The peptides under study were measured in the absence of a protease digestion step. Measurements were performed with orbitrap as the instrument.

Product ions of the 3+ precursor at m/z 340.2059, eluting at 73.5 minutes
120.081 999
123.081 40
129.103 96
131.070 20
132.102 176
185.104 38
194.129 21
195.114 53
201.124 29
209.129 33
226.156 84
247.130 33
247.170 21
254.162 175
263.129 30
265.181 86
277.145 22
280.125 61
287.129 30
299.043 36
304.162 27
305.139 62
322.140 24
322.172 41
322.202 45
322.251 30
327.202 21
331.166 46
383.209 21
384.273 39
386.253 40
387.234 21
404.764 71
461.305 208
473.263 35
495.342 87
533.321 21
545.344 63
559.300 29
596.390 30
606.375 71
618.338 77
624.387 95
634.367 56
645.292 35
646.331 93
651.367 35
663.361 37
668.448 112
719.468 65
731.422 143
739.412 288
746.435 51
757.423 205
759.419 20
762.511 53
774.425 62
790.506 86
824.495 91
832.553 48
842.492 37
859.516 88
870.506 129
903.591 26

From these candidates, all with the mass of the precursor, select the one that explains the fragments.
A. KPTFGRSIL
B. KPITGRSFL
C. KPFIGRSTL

Best fit: A
Counting the matched b and y ions gives 5 for A, 3 for B and 2 for C.

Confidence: almost certain, 98%
Fragment matches: 120.081 (Imm-F), 132.102 (y1), 209.129 (b2-NH3), 226.156 (b2), 327.202 (b3), 545.344 (y5), 559.300 (internal PTFGR), 646.331 (internal PTFGRS), 746.435 (a7), 774.425 (b7)